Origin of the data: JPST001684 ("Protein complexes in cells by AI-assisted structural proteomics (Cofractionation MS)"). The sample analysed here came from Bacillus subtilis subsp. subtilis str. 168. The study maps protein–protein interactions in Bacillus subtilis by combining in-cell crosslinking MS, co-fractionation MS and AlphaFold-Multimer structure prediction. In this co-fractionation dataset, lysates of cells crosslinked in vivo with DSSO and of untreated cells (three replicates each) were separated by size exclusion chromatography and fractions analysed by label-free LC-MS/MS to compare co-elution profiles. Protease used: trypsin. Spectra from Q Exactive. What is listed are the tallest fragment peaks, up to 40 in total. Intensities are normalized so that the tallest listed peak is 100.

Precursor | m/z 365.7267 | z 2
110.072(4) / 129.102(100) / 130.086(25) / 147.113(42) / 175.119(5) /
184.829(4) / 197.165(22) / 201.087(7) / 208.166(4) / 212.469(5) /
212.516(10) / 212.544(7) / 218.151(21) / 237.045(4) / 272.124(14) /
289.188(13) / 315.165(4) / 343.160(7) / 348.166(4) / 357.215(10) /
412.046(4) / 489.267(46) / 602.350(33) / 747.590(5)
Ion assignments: 129.102 -> y1-H2O; 130.086 -> y1-NH3; 147.113 -> y1; 201.087 -> internal AE; 218.151 -> y2; 272.124 -> internal AEA; 289.188 -> y3; 343.160 -> internal AEAA; 357.215 -> prec-NH3²⁺; 489.267 -> y5; 602.350 -> y6
Call: KIAEAAK, probability 0.99
Modifications: none; Elemental formula: C32H59N9O10; Theoretical neutral mass: 729.4385 Da; Intensity explained: 80%; Bonds covered: 5 of 6; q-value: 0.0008; Protein: Uncharacterized oxidoreductase YkwC (ykwC, O34948); Position in protein: 105-111